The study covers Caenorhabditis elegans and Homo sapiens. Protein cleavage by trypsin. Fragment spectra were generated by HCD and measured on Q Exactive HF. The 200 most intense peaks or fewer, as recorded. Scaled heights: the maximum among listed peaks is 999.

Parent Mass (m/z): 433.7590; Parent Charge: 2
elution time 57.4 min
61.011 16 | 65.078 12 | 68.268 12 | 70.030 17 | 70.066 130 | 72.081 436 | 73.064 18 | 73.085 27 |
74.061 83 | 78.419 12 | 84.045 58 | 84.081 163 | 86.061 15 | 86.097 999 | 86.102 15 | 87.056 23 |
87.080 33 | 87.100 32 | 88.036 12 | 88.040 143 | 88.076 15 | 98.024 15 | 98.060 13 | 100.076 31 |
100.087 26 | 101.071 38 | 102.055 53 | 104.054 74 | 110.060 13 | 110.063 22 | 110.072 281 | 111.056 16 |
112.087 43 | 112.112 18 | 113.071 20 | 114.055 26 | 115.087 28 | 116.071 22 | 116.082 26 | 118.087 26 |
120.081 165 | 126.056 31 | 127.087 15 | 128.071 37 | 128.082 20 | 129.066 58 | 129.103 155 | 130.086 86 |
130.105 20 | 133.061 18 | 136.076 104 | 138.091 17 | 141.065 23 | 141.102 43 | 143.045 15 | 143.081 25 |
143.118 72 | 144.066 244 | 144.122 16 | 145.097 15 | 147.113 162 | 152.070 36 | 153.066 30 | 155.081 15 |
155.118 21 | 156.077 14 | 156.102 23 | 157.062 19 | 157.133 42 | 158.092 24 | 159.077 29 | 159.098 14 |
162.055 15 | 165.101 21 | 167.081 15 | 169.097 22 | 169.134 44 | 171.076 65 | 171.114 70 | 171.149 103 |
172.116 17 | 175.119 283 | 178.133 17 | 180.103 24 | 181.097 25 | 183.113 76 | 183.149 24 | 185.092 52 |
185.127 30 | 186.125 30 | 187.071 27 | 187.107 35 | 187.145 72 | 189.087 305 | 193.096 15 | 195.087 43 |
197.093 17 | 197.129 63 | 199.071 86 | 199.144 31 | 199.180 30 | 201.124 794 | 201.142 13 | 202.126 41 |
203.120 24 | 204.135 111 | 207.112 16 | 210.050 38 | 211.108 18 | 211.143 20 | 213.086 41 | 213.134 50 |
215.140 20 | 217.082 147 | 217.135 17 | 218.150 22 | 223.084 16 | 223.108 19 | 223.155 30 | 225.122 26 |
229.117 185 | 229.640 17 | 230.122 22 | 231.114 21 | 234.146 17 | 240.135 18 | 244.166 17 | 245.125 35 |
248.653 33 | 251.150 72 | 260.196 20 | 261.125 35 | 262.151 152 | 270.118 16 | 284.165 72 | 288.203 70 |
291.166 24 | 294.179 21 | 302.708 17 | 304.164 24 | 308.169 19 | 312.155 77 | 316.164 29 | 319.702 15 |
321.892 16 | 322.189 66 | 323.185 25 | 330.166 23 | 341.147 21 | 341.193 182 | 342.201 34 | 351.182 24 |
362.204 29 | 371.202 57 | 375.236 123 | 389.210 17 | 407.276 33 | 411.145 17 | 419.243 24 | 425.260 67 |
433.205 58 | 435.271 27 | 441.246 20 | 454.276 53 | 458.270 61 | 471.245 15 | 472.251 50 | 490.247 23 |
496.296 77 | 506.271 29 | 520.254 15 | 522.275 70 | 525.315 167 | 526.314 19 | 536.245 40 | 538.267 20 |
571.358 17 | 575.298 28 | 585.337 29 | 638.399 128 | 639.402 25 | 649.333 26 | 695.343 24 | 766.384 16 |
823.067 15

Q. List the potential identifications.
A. DLLALHGK
Probability correct: 99%

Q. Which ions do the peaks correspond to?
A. imm. K-17 (84.081) | imm. L/I (86.097) | a1 (88.040) | imm. H (110.072) | y1-18 (129.103) | y1-17 (130.086) | y1-18 iso1 (130.105) | y1 (147.113) | y2-18 (186.125) | y2-17 (187.107) | a2 (201.124) | a2 iso1 (202.126) | y2 (204.135) | b2-18 (211.108) | b2 (229.117) | b2 iso1 (230.122) | y6^2 (319.702) | internal ALH (322.189) | y3-18 (323.185) | y3 (341.193) | internal LALH (435.271) | y4 (454.276) | y5 (525.315) | y5 iso1 (526.314) | y6 (638.399) | y6 iso1 (639.402)

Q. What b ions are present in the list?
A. b2.